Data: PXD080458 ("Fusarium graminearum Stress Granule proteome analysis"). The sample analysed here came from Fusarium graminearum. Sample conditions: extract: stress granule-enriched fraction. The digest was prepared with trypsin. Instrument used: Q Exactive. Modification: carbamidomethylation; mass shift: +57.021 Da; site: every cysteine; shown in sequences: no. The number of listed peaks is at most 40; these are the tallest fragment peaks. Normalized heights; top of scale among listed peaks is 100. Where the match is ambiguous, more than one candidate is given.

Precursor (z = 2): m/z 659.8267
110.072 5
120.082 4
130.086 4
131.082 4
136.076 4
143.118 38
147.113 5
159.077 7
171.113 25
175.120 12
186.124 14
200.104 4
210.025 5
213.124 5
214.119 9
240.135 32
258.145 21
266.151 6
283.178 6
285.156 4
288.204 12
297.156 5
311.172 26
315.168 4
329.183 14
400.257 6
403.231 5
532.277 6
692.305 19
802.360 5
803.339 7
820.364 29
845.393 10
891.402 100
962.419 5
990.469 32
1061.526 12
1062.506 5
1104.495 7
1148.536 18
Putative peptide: GLSAVAQCES(+27.99)LR
Est. probability: 90%
PTMs: formylation on S10 | Chemical formula: C53H91N17O20S | Precursor mass error: +3.1 ppm | Protein match: 40S ribosomal protein S3 (FUG_LOCUS465452, A0A2H3HTA7) | Location: 98-109
Fragment matches:
175.120  y1 +R
288.204  y2 +L
403.231  y3 +S(+27.99)
532.277  y4 +E
692.305  y5 +C
820.364  y6 +Q
891.402  y7 +A
990.469  y8 +V
1148.536  y10 +SA
171.113  b2 +GL
258.145  b3 +S
329.183  b4 +A
802.360  y6-18
803.339  y6-17
240.135  b3-18
311.172  b4-18
143.118  a2
131.082  int. SA-28
159.077  int. SA
200.104  int. AQ